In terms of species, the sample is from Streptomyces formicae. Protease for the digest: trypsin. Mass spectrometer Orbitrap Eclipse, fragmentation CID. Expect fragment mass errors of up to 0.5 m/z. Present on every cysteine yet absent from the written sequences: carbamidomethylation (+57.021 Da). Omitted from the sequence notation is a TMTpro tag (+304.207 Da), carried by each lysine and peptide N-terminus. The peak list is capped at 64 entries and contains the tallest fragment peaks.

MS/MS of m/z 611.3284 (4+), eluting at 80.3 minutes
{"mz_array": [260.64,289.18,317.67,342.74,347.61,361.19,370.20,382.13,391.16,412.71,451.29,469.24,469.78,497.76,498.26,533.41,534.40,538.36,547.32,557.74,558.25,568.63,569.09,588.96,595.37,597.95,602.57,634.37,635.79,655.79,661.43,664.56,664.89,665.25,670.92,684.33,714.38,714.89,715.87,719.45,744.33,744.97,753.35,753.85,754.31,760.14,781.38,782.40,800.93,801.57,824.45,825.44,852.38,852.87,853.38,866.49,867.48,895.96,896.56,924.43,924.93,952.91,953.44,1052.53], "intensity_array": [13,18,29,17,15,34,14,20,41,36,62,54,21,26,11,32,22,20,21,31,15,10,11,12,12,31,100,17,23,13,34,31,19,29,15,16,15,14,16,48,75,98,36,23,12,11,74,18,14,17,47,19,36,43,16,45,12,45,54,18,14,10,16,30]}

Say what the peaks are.
451.29 -> y1, 538.36 -> y2, 595.37 -> y3, 370.20 -> y5++, 753.35 -> y12++, 533.41 -> b2, 661.43 -> b3, 824.45 -> b4, 852.87 -> b12++, 895.96 -> b13++, 924.43 -> b14++, 953.44 -> b15++, 634.37 -> y4-H2O, 715.87 -> b10++ or y11-H2O++, 825.44 -> b4 13C

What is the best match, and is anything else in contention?
DLQYIGALDHSWSGGSK (99%)

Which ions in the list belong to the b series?
b2, b3, b4, b12, b13, b14 and b15.

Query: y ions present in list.
y1, y2, y3, y5 and y12.